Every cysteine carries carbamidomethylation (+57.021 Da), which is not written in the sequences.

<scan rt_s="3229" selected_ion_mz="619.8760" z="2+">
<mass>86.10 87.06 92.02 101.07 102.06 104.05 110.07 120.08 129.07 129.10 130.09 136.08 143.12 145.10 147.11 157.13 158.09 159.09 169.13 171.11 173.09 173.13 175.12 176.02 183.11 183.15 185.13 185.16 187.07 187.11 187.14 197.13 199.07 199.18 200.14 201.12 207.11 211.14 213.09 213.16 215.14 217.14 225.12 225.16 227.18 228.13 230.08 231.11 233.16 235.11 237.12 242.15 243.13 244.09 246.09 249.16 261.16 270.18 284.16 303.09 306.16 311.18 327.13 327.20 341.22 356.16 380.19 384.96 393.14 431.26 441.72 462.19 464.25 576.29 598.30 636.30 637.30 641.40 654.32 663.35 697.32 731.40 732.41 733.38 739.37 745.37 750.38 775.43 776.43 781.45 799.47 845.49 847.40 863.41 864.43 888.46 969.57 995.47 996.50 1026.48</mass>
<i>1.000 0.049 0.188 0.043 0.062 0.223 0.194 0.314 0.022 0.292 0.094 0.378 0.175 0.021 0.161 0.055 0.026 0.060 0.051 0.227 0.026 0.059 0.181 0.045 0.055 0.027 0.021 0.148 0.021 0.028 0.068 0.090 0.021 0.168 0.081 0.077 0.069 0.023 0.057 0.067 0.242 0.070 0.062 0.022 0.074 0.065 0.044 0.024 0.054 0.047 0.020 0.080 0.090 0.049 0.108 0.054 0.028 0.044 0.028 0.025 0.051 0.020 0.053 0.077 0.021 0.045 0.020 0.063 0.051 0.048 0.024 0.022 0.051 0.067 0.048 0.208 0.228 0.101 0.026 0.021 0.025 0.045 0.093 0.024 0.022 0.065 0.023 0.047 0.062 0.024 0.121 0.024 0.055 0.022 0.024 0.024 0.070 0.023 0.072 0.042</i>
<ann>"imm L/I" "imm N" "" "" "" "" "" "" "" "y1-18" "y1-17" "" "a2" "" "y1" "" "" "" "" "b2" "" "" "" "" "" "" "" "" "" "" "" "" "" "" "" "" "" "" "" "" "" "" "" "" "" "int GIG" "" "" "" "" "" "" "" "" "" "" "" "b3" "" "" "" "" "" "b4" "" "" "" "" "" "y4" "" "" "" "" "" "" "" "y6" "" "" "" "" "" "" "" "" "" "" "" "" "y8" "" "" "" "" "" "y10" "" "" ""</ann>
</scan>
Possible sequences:
* AVVGIGTPIANVK (0.99)
Modified residues: none
Formula: C56H99N15O16
Precursor error: -1.6 ppm
Intensity explained: 30%
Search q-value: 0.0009
Measured neutral mass: 1237.737 Da
Stretches of unproven order: A1-V2, G6-T7, P8-I9, A10-V12

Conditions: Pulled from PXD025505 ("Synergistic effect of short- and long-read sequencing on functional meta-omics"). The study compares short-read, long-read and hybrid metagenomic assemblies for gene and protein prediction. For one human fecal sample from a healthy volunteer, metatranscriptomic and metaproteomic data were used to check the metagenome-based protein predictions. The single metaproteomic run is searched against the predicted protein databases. Experimental condition: organism: human gut metagenome; material: feces; clinical group: healthy; extract: protein fraction from sequential DNA/RNA/protein extraction, in-gel tryptic digest. Enzyme used for proteolysis: trypsin. Mass spectrometer: Q Exactive HF.